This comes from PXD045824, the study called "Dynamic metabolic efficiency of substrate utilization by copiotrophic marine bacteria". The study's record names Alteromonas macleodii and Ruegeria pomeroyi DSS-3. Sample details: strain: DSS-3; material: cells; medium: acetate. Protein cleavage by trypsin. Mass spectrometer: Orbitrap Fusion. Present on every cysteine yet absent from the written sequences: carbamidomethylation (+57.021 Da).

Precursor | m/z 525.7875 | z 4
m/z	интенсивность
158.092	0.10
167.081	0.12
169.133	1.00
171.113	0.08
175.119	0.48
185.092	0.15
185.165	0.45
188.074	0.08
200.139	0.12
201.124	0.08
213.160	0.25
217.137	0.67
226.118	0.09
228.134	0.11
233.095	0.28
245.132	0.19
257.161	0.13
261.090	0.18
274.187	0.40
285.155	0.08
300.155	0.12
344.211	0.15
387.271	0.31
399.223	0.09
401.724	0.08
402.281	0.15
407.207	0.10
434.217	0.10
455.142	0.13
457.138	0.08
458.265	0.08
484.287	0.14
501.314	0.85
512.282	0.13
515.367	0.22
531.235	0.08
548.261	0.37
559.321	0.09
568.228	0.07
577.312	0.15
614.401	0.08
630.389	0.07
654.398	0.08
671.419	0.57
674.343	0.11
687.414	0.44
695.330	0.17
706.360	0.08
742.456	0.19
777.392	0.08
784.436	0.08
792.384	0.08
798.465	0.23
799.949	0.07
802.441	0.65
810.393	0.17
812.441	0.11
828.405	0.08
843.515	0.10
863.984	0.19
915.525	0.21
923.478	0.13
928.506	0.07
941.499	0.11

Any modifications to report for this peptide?
No reportable modification.

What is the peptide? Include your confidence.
{"LMEMGGRPVTLLDGDIVRK": 0.99}

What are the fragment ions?
402.28	y3
515.37	y4
630.39	y5
687.41	y6
344.21	y6^2+
802.44	y7
401.72	y7^2+
915.53	y8
458.27	y8^2+
798.47	y15^2+
863.98	y16^2+
928.51	y17^2+
245.13	b2
784.44	y7-H2O
217.14	a2
399.22	internal LLDG
484.29	internal DIVR

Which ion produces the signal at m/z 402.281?
m/z 402.281 corresponds to y3, i.e. the last 3 residues (VRK), charge 1+.

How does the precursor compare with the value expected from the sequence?
We calculate m/z 525.7881, so the error is -1.1 ppm.